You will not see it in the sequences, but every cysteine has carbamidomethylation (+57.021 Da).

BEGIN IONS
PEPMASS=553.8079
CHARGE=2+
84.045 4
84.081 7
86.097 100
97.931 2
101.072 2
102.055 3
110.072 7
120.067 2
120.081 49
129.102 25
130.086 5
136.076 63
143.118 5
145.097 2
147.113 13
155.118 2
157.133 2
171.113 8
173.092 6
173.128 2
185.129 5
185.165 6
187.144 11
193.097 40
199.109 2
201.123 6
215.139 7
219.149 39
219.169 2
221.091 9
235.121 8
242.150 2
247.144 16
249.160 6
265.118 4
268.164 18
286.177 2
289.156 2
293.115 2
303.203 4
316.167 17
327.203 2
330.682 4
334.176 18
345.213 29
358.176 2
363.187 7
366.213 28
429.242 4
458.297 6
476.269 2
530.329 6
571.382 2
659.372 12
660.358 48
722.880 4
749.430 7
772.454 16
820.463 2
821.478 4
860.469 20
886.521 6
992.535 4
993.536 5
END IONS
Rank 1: VFSIPSISEK (firm, 99%)
Elemental formula: C51H83N11O16
Theoretical neutral mass: 1105.6019 Da
Mass error: -0.6 ppm
Cleavages seen: 6 of 9
Source protein: Kinesin-like protein 6 (NEMVEDRAFT_v1g245960, A7SL10)
Measured neutral mass: 1105.601 Da
Order not shown by the fragments: V1-F2, P5-S6, S8-E9
Peaks accounted for: 84.045 (immonium E-H2O); 84.081 (immonium K-NH3); 86.097 (immonium L/I); 102.055 (immonium E); 120.081 (immonium F); 129.102 (y1-H2O); 130.086 (y1-NH3); 147.113 (y1); 173.128 (int SI-CO); 201.123 (int SI); 219.149 (a2); 247.144 (b2); 316.167 (b3-H2O); 330.682 (y6²⁺); 334.176 (b3); 363.187 (y3); 476.269 (y4); 660.358 (y6); 860.469 (y8)

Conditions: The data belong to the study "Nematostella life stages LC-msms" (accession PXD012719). Source species: Nematostella vectensis. Protease for the digest: trypsin. The instrument was Q Exactive. The software merged each recognised isotope cluster into one peak at charge 1.